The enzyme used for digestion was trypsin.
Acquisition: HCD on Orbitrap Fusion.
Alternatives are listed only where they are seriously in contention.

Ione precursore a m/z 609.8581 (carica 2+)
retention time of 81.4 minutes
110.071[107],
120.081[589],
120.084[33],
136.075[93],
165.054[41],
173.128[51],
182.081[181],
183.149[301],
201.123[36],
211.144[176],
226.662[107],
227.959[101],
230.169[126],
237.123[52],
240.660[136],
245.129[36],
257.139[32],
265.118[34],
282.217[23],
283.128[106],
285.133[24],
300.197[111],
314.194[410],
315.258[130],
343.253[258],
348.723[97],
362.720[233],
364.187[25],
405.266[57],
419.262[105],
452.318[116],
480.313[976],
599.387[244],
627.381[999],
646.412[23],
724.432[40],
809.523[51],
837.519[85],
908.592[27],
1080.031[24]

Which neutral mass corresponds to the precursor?
It comes to 1217.702 Da, via (m/z − 1.00728) × 2.

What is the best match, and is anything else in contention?
[TMT6plex]-IHFPLVTY - 0.99

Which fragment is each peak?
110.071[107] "Imm-H",
120.081[589] "Imm-F",
120.084[33] "none",
136.075[93] "Imm-Y",
165.054[41] "none",
173.128[51] "VT-CO internal",
182.081[181] "y1",
183.149[301] "PL-CO internal",
201.123[36] "VT internal",
211.144[176] "PL internal",
226.662[107] "none",
227.959[101] "none",
230.169[126] "whole tag",
237.123[52] "none",
240.660[136] "none",
245.129[36] "FP internal",
257.139[32] "HF-CO internal",
265.118[34] "y2-H2O",
282.217[23] "none",
283.128[106] "y2",
285.133[24] "HF internal",
300.197[111] "none",
314.194[410] "none",
315.258[130] "a1",
343.253[258] "b1",
348.723[97] "none",
362.720[233] "b4^2+",
364.187[25] "y3-H2O",
405.266[57] "none",
419.262[105] "b5^2+",
452.318[116] "a2",
480.313[976] "b2",
599.387[244] "a3",
627.381[999] "b3",
646.412[23] "none",
724.432[40] "b4",
809.523[51] "a5",
837.519[85] "b5",
908.592[27] "none",
1080.031[24] "none"

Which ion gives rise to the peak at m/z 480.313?
What appears at m/z 480.313 is b2, namely the first 2 residues (IH), charge 1+.

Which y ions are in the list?
y1 and y2.

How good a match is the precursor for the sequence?
The theoretical value, m/z 609.8578, yields a relative error of +0.4 ppm.